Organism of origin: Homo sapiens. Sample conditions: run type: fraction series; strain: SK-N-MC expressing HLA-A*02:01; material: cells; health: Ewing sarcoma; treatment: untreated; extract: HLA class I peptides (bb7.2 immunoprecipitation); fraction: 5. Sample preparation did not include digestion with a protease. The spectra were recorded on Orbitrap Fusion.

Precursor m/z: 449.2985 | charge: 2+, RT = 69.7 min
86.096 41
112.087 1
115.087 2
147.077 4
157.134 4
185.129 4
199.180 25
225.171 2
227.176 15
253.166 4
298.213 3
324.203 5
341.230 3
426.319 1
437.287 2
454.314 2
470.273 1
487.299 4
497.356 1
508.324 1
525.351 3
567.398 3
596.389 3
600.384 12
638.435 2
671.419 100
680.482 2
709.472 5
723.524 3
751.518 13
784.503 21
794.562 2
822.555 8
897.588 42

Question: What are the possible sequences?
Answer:
  LLALRLAAG: 98%

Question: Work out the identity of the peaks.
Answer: 86.096 imm L/I; 112.087 imm R-NH3; 147.077 y2; 157.134 LA-CO internal; 185.129 LA internal; 199.180 a2; 227.176 b2; 298.213 b3; 341.230 ALR internal; 454.314 LALR internal; 470.273 y5-NH3; 487.299 y5; 567.398 b5; 600.384 y6; 671.419 y7; 680.482 b6; 723.524 a7; 751.518 b7; 784.503 y8; 794.562 a8; 822.555 b8; 897.588 precursor

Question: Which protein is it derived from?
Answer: Di-N-acetylchitobiase (CTBS, Q01459), residues 30 to 38.

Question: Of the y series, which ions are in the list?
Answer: y2, y5, y6, y7 and y8.

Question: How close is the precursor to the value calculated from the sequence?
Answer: From the calculated m/z, 449.2976, an error of +1.9 ppm follows.

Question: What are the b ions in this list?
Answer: b2, b3, b5, b6, b7 and b8.